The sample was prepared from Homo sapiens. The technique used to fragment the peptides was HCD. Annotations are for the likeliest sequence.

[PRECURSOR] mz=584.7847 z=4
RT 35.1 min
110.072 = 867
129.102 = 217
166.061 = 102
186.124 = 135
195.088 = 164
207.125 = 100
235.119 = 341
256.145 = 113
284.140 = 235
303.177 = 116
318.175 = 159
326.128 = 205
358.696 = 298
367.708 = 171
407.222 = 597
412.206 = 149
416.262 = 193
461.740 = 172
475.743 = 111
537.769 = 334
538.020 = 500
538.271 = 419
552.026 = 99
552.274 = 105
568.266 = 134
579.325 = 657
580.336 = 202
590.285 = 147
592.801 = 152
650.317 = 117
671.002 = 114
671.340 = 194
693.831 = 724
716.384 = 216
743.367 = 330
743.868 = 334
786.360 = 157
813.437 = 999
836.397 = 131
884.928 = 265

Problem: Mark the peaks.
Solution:
| m/z | ion |
|---|---|
| 303.177 | y3 +AGR |
| 416.262 | y4 +L |
| 579.325 | y5 +Y |
| 716.384 | y6 +H |
| 358.696 | y6²⁺ |
| 813.437 | y7 +P |
| 407.222 | y7²⁺ |
| 592.801 | y10²⁺ +FSH |
| 650.317 | y11²⁺ +D |
| 693.831 | y12²⁺ +S |
| 743.367 | y13²⁺ +V |
| 836.397 | y14²⁺ +W |
| 884.928 | y15²⁺ +P |
| 590.285 | y15³⁺ |
| 671.002 | y18³⁺ +GGK |
| 537.769 | y19⁴⁺ +H |
| 552.026 | y20⁴⁺ +G |
| 326.128 | b3 +MGH |
| 568.266 | b6 +GGK |
| 186.124 | int. GK |
| 195.088 | int. GH |
| 207.125 | int. HP-CO |
| 235.119 | int. HP |
| 256.145 | int. PW-CO |
| 284.140 | int. PW |
| 110.072 | Imm-H |
| 538.020 | y19⁴⁺ M+1 |
| 538.271 | y19⁴⁺ M+2 |
| 552.274 | y20⁴⁺ M+1 |
| 671.340 | y18³⁺ M+1 |
| 743.868 | y13²⁺ M+1 |

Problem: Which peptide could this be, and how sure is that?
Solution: MGHGGKPWVSDFSHPHYLAGR - 99%